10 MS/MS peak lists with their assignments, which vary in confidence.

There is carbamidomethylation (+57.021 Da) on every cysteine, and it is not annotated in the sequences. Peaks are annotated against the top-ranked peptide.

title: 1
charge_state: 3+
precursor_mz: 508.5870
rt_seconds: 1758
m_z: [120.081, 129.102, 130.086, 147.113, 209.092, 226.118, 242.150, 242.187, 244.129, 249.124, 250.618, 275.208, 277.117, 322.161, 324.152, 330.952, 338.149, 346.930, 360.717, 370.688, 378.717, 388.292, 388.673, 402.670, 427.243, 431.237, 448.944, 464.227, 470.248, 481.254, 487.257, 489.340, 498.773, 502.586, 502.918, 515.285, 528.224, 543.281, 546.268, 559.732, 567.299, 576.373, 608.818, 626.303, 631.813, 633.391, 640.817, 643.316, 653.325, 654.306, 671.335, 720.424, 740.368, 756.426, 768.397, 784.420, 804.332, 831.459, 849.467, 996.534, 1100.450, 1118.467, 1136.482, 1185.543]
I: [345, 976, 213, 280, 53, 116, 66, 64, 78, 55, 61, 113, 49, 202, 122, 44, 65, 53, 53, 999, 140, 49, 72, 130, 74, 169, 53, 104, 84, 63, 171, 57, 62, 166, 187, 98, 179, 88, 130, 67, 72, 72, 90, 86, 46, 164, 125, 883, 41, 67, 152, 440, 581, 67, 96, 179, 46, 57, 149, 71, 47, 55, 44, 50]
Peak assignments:
147.113  y1 +K
275.208  y2 +K
388.292  y3 +L
489.340  y4 +T
576.373  y5 +S
633.391  y6 +G
720.424  y7 +S
360.717  y7(2+)
849.467  y8 +E
996.534  y9 +F
498.773  y9(2+)
567.299  y10(2+) +H
640.817  y11(2+) +M(+15.99)
470.248  y12(3+) +K
244.129  b2 +DK
528.224  b4 +M(+15.99)H
338.149  b5(2+) +F
804.332  b6 +E
402.670  b6(2+)
129.102  y1-H2O
130.086  y1-NH3
831.459  y8-H2O
608.818  y11-CH4SO(2+)
631.813  y11-H2O(2+)
226.118  b2-H2O
464.227  b4-CH4SO
1118.467  b10-H2O
559.732  b10-H2O(2+)
487.257  parent-CH4SO(3+)
502.586  parent-H2O(3+)
502.918  parent-NH3(3+)
120.081  F immonium
Potential peptides:
- DKM(+15.99)HFESGSTLKK, probability 99%

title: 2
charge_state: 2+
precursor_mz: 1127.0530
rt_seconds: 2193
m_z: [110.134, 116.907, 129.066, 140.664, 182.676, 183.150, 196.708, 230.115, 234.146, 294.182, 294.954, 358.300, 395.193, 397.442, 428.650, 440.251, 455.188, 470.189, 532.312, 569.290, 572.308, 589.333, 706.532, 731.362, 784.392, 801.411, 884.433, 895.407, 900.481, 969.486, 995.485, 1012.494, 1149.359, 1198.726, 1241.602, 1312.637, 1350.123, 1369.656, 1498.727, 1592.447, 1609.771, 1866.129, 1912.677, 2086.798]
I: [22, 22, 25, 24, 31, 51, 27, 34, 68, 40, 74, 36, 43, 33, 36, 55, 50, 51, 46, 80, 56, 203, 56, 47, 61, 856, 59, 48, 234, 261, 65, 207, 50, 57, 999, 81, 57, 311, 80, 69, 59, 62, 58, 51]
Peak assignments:
234.146  y2 +SK
532.312  y5 +GQI
589.333  y6 +G
801.411  y8 +PD
900.481  y9 +V
1241.602  y12 +PED
1312.637  y13 +A
1369.656  y14 +G
1498.727  y15 +E
969.486  y19(2+)
884.433  b8
1012.494  b10 +GA
572.308  y6-NH3
784.392  y8-NH3
395.193  b4-H2O
995.485  b10-NH3
129.066  int. GA
230.115  int. TQ
440.251  int. PLTQ
455.188  int. PDGGQ
569.290  int. PLTQE
Potential peptides:
- EVSPLTQEGAPEDVPDGGQISK, probability 90%

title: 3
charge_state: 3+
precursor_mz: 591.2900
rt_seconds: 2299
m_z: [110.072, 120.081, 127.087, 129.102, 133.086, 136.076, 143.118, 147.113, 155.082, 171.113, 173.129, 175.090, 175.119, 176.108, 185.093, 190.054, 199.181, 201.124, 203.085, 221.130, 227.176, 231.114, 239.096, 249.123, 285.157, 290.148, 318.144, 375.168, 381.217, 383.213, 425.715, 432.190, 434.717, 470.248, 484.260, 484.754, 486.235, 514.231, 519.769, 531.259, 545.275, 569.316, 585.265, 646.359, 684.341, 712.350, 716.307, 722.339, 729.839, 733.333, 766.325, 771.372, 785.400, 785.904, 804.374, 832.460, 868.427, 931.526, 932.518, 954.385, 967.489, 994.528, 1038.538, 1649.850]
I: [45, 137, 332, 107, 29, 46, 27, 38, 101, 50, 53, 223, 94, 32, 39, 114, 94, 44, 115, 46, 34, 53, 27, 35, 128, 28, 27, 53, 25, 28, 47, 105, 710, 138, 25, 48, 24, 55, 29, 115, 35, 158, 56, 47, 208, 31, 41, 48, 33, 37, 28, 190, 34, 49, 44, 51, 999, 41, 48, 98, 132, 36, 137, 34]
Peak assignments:
175.119  y1 +R
383.213  y3 +HA
470.248  y4 +S
569.316  y5 +V
285.157  y5(2+)
684.341  y6 +D
771.372  y7 +S
868.427  y8 +P
434.717  y8(2+)
967.489  y9 +V
1038.538  y10 +A
519.769  y10(2+)
203.085  b2 +AM
733.333  b7
804.374  b8 +A
425.715  y8-H2O(2+)
716.307  b7-NH3
175.090  a2
127.087  int. GP-CO
143.118  int. VA-CO
155.082  int. GP
171.113  int. VA
185.093  int. PS
318.144  int. GPY
375.168  int. PYN
432.190  int. GPYN
545.275  int. PYNVA
110.072  H immonium
136.076  Y immonium
Potential peptides:
- AMGPYNVAVPSDVSHAR picked at isotope +1, probability 90%

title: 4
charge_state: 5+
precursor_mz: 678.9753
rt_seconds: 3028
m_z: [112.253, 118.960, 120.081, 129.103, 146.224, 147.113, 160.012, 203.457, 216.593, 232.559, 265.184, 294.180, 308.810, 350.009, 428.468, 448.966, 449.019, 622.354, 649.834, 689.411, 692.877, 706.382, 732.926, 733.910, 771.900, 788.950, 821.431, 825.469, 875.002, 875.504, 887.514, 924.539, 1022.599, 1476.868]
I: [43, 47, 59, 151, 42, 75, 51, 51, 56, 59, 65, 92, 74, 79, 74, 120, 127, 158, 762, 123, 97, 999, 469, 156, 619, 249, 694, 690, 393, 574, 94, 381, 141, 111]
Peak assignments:
147.113  y1 +K
294.180  y2 +F
622.354  y5 +NTL
1022.599  y9
689.411  y13(2+)
732.926  y14(2+) +S
825.469  y16(2+) +GQ
875.002  y17(2+) +V
924.539  y18(2+) +V
129.103  b2(2+) +KK
649.834  b11(2+)
706.382  b12(2+) +I
771.900  b13(2+) +M
821.431  b14(2+) +V
120.081  F immonium
875.504  y17(2+) iso1
Potential peptides:
- KKTMKTGFDFNIMVVGQSGLGKSTLVNTLFK picked at isotope +1, probability 90%

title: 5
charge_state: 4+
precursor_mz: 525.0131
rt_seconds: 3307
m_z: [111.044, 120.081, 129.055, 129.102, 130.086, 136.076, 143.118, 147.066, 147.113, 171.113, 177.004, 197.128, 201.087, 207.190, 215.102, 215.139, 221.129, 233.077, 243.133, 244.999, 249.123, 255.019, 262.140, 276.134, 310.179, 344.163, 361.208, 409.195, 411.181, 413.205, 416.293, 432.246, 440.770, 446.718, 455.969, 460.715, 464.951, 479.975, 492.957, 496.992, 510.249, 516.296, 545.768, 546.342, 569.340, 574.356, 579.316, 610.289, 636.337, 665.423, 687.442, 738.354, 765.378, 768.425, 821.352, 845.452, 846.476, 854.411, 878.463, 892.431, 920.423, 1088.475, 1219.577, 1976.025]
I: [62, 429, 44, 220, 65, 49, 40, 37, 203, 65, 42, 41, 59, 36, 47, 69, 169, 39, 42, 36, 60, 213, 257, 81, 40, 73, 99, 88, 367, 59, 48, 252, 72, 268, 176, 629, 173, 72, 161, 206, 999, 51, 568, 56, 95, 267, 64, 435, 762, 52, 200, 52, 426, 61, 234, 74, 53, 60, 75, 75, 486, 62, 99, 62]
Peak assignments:
147.113  y1 +K
262.140  y2 +D
361.208  y3 +V
432.246  y4 +A
579.316  y5 +F
636.337  y6 +G
765.378  y7 +Q(+0.98)
878.463  y8 +L
409.195  b3 +DRH
821.352  b7
411.181  b7(2+)
920.423  b8 +V
460.715  b8(2+)
510.249  b9(2+) +V
545.768  b10(2+) +A
1219.577  b11 +E
610.289  b11(2+)
129.102  y1-H2O
130.086  y1-NH3
892.431  a8
143.118  int. VA-CO
171.113  int. VA
201.087  int. AE
215.102  int. VD
215.139  int. EL-CO
243.133  int. EL
276.134  int. GFA
120.081  F immonium
Potential peptides:
- DRHPEEGVVAELQ(+0.98)GFAVDK, probability 99%

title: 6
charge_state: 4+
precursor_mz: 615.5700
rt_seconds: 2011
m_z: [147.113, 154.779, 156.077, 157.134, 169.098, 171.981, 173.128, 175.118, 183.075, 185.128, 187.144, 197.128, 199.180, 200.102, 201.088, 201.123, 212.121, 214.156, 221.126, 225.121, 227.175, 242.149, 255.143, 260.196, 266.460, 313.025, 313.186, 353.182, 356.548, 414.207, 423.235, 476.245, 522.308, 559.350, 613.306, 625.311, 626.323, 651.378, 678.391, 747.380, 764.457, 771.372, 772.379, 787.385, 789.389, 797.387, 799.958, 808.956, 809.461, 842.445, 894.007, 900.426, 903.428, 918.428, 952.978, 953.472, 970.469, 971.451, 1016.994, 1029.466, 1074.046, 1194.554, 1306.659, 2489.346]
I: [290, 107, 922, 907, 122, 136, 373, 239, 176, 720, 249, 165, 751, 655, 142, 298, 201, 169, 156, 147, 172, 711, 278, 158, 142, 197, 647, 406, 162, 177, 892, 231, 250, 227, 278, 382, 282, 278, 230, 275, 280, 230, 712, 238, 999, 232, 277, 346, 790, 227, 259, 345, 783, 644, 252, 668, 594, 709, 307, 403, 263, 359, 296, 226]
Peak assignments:
147.113  y1 +K
260.196  y2 +I
626.323  y5 +DNH
789.389  y6 +Y
918.428  y7 +E
903.428  y14(2+)
952.978  y15(2+) +V
1016.994  y16(2+) +Q
185.128  b2 +LA
313.186  b3 +Q
900.426  y7-H2O
1029.466  y8-NH3
157.134  a2
953.472  y15(2+) iso1
Potential peptides:
- LAQLQVAYHQLFQEYDNHIK picked at isotope +1, probability 90%

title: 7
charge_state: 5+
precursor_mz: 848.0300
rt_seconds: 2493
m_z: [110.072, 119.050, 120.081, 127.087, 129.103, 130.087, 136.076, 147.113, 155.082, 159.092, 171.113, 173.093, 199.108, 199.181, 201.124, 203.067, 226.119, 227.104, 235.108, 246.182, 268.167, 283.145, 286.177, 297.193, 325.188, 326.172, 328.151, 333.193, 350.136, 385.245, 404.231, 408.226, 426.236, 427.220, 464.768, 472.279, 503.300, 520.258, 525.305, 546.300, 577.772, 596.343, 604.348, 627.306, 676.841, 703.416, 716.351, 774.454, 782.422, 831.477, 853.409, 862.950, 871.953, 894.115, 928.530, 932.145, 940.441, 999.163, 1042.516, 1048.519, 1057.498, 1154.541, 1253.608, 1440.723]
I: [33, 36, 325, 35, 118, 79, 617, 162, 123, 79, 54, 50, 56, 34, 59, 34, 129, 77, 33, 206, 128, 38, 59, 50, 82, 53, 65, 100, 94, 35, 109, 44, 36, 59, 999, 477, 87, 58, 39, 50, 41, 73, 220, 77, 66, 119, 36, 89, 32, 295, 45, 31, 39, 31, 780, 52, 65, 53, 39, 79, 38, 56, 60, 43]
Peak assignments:
147.113  y1 +K
333.193  y2 +W
404.231  y3 +A
503.300  y4 +V
604.348  y5 +T
703.416  y6 +V
774.454  y7 +A
831.477  y8 +G
928.530  y9 +P
464.768  y9(2+)
546.300  y10(2+) +Y
1440.723  y13 +SDF
283.145  b3 +ANP
129.103  y1-H2O
130.087  y1-NH3
127.087  int. PG-CO
155.082  int. PG
171.113  int. AV
173.093  int. AT
199.108  int. PT
201.124  int. TV
203.067  int. SD
226.119  int. PGA
268.167  int. ATL-H2O
286.177  int. ATL
325.188  int. PGAV
350.136  int. SDF
385.245  int. ATLV
426.236  int. PGAVT
525.305  int. PGAVTV
120.081  F immonium
136.076  Y immonium
159.092  W immonium
Potential peptides:
- ANPTVTLFPPSSEELQAN(+0.98)KATLVCLISDFYPGAVTVAWK, probability 30%
- ANPTVTLFPPSSEELQANKATLVCLISDFYPGAVTVAWK picked at isotope +1, probability 25%
- ANPTVTLFPPSSEELQ(+0.98)ANKATLVCLISDFYPGAVTVAWK, probability 20%
- AN(+0.98)PTVTLFPPSSEELQANKATLVCLISDFYPGAVTVAWK, probability 15%

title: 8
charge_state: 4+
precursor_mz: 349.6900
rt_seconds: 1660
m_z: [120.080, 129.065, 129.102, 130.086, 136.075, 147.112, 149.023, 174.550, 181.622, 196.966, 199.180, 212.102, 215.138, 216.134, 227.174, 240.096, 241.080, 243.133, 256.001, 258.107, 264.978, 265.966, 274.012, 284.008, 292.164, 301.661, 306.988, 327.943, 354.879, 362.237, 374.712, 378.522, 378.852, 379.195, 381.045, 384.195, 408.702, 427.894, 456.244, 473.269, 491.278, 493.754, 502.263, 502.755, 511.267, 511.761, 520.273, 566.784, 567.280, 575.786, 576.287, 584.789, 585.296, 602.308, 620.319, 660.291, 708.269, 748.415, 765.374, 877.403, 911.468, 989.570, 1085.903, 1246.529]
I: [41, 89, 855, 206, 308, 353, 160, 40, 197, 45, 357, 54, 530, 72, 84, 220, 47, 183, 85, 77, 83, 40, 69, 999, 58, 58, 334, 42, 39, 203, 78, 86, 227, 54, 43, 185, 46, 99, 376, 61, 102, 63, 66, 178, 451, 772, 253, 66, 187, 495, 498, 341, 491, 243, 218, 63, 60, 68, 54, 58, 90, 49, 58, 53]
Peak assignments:
147.112  y1 +K
362.237  y3 +SK
181.622  y3(2+)
491.278  y4 +E
620.319  y5 +E
748.415  y6 +K
374.712  y6(2+)
911.468  y7 +Y
456.244  y7(2+)
520.273  y8(2+) +Q
584.789  y9(2+) +E
427.894  y10(3+) +L
227.174  b2 +LL
129.102  y1-H2O
130.086  y1-NH3
473.269  y4-H2O
602.308  y5-H2O
301.661  y5-H2O(2+)
511.267  y8-H2O(2+)
511.761  y8-NH3(2+)
575.786  y9-H2O(2+)
576.287  y9-NH3(2+)
199.180  a2
215.138  int. LE-CO
216.134  int. SK
240.096  int. EQ-H2O
243.133  int. LE
258.107  int. EQ
292.164  int. YK
136.075  Y immonium
585.296  y9(2+) iso1
Potential peptides:
- LLEQYKEESKK picked at isotope +1, probability 90%

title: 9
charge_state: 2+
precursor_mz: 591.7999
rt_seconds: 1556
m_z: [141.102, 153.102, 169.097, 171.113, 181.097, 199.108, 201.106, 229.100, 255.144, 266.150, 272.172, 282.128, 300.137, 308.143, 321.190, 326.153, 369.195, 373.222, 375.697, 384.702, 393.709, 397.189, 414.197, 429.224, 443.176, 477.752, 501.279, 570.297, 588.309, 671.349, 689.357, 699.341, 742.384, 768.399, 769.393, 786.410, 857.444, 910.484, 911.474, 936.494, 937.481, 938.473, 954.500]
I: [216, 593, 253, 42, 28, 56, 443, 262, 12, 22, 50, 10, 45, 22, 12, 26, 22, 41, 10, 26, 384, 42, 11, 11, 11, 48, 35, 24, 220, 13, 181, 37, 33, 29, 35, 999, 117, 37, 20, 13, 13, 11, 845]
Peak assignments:
272.172  y2 +PR
373.222  y3 +T
501.279  y4 +Q
588.309  y5 +S
689.357  y6 +T
786.410  y7 +P
393.709  y7(2+)
857.444  y8 +A
429.224  y8(2+)
954.500  y9 +P
477.752  y9(2+)
229.100  b2 +PM
326.153  b3 +P
397.189  b4 +A
255.144  y2-NH3
570.297  y5-H2O
671.349  y6-H2O
768.399  y7-H2O
384.702  y7-H2O(2+)
936.494  y9-H2O
937.481  y9-NH3
308.143  b3-H2O
201.106  a2
369.195  a4
141.102  int. PA-CO
169.097  int. PA
171.113  int. PT-CO
181.097  int. PT-H2O
199.108  int. PT
266.150  int. PAP
300.137  int. MPA
414.197  int. PTSQ
Potential peptides:
- PMPAPTSQTPR, probability 99%

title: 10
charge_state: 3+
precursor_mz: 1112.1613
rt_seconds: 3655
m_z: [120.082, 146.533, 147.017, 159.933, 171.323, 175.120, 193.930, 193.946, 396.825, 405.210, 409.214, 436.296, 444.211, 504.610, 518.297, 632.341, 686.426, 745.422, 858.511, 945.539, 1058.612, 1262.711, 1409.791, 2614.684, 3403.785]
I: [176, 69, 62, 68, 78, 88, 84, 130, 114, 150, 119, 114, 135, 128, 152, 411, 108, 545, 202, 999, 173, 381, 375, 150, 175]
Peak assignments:
175.120  y1 +R
405.210  y3 +TE
518.297  y4 +L
632.341  y5 +N
745.422  y6 +L
858.511  y7 +L
945.539  y8 +S
1058.612  y9 +I
1262.711  y11 +GF
1409.791  y12 +F
444.211  b4
120.082  F immonium
Potential peptides:
- QTDVSEDSNDDMDEDEVFGFISLLNLTER picked at isotope +1, probability 90%

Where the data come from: The sample was prepared from Homo sapiens. Digestion was done with trypsin. These are HCD spectra.